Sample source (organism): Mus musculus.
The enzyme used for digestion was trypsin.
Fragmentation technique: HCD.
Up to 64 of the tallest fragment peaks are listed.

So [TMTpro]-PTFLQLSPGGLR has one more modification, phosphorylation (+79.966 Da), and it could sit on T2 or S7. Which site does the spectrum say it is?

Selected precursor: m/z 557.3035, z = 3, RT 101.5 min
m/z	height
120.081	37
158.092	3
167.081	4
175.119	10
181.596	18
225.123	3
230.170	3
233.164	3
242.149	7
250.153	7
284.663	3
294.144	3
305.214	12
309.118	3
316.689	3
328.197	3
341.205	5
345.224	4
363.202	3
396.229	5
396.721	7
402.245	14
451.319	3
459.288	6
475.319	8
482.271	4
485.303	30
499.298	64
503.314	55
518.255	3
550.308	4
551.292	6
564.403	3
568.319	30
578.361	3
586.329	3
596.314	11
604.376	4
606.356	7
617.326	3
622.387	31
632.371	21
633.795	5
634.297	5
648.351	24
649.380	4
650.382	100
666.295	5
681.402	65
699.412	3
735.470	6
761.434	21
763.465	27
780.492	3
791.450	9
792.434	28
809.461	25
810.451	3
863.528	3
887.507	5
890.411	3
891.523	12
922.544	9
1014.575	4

Supporting ion data: b2+ at 503.314, b3+ at 650.382 and b4+ at 763.465. Fit: S7, not T2. The modification is located at S7, i.e. [TMTpro]-PTFLQLS[Phospho]PGGLR.

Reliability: 99%
Fragment assignments: y1+ 175.12, y3+ 345.22, y4+ 402.25, y5+ 499.30, y5++ 250.15, y6+ 666.30, b2+ 503.31, b3+ 650.38, b4+ 763.47, b5+ 891.52, y1-NH3+ 158.09, y3-NH3+ 328.20, y5-NH3+ 482.27, y6-H3PO4+ 568.32, y6-H3PO4++ 284.66, y7-H3PO4+ 681.40, y7-H3PO4++ 341.21, y8-H3PO4+ 809.46, y8-NH3+ 890.41, y9-H3PO4+ 922.54, b2-H2O+ 485.30, b3-H2O+ 632.37, a2+ 475.32, a3+ 622.39, a4+ 735.47, a5+ 863.53, LQ internal 242.15, immonium F 120.08, intact tag 305.21